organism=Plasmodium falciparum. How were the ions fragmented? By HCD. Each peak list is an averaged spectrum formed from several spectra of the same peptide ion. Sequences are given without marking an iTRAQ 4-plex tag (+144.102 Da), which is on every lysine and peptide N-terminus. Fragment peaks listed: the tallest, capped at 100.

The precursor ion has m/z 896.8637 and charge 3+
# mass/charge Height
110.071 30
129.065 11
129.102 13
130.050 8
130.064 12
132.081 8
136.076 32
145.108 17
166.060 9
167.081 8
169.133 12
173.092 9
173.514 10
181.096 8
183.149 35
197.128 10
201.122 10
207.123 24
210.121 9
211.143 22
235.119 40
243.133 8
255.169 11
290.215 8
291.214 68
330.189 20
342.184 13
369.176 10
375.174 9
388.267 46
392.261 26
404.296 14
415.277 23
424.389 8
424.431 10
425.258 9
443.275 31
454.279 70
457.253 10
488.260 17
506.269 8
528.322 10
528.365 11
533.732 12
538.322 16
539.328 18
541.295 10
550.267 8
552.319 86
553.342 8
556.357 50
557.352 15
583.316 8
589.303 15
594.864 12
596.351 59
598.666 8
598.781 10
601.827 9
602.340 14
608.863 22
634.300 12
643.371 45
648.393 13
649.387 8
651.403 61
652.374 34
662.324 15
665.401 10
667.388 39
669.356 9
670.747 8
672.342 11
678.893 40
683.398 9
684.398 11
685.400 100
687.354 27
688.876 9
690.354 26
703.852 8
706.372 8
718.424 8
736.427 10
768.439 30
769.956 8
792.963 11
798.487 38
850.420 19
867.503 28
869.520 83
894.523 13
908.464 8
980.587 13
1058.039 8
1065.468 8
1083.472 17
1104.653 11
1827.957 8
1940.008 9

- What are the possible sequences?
  #1 ANLLEIAPHLSAPLPIMLPVYK - 99%

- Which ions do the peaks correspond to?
  H immonium 110.07
Y immonium 136.08
intact tag 145.11
int PV-CO 169.13
int PL-CO 183.15
int PV 197.13
int LS 201.12
int PH-CO 207.12
int PL 211.14
int PH 235.12
int LE 243.13
y1 291.21
b2 330.19
int PIM 342.18
a3 415.28
b3-H2O 425.26
b3 443.28
y2 454.28
int PHLSA 506.27
a4 528.37
b4-NH3 539.33
b9^2 552.32
y3 553.34
b4 556.36
b4 13C 557.35
b10^2 608.86
b11-H2O^2 643.37
y10-NH3^2 649.39
b11^2 652.37
int PLPIML 665.40
b5-H2O 667.39
b12-H2O^2 678.89
b5 685.40
b13^2 736.43
b14^2 792.96
b6 798.49
b7 869.52
y6 894.52
y8 1104.65

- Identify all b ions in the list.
  b2, b3, b4, b5, b6, b7, b9, b10, b11, b13 and b14.